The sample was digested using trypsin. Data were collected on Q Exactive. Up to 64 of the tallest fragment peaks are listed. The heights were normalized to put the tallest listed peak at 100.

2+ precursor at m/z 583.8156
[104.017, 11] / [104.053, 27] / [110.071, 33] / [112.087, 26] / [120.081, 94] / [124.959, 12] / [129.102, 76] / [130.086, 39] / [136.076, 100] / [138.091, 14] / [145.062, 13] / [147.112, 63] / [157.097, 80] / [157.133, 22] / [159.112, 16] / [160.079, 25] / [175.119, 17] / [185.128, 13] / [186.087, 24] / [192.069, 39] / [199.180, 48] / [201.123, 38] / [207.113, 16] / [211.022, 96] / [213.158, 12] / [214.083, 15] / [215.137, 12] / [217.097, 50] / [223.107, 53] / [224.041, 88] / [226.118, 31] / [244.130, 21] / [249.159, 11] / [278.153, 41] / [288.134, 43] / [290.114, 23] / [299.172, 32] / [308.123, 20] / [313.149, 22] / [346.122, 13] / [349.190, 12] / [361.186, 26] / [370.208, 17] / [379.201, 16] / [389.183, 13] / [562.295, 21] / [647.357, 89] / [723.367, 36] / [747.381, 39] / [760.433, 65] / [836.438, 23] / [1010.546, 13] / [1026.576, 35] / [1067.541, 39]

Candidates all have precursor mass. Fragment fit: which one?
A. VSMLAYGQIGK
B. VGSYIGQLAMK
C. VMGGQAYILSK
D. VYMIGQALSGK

B, that is, VGSYIGQLAMK. Per candidate, the matched b and y ions number 2 for A, 9 for B, 3 for C and 2 for D.

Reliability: 0.99
Fragment assignments:
147.112,y(1)
278.153,y(2)
349.190,y(3)
647.357,y(6)
760.433,y(7)
1010.546,y(9)
1067.541,y(10)
157.097,b(2)
244.130,b(3)
130.086,y(1)-17
226.118,b(3)-18
389.183,b(4)-18
129.102,a(2)
290.114,internal GSY-18
299.172,internal IGQ
308.123,internal GSY
370.208,internal GQLA
104.053,imm. M
136.076,imm. Y